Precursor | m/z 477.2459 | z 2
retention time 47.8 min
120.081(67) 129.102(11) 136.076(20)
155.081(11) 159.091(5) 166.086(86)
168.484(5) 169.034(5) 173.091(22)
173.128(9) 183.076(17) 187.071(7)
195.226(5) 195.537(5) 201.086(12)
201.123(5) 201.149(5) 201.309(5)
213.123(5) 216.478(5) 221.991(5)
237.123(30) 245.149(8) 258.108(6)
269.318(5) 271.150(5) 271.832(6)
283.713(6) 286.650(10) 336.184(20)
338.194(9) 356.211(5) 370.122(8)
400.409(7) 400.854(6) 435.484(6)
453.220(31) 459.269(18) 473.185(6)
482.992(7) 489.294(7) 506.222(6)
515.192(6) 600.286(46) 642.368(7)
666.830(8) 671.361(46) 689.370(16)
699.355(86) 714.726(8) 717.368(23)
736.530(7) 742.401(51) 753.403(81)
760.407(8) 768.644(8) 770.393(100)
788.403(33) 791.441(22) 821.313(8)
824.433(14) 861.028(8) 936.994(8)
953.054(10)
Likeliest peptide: EAGGRFVAF, secure, 99%
PTMs: none
Mass error: +0.6 ppm
Explained intensity: 60%
Bonds covered: 5 of 8
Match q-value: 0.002
Precursor neutral mass: 952.477 Da
Order not shown by the fragments: G4-V7
Ions assigned: 166.086 = y1, 237.123 = y2, 753.403 = y7, 824.433 = y8, 201.086 = b2, 258.108 = b3, 717.368 = b7, 788.403 = b8, 183.076 = b2-H2O, 453.220 = b5-H2O, 600.286 = b6-H2O, 699.355 = b7-H2O, 770.393 = b8-H2O, 173.091 = a2, 689.370 = a7, 760.407 = a8, 271.150 = int GGR, 120.081 = immonium F

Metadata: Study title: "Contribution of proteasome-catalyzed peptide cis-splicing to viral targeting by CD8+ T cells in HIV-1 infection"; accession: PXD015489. Source organism: Homo sapiens. The sample: strain: C8166; material: T cell line cells; treatment: HIV-1 IIIB infection; extract: HLA class I-bound peptides (W6/32 immunoprecipitation). Digestion: none; peptides measured without protease treatment. Source instrument: Orbitrap Fusion Lumos.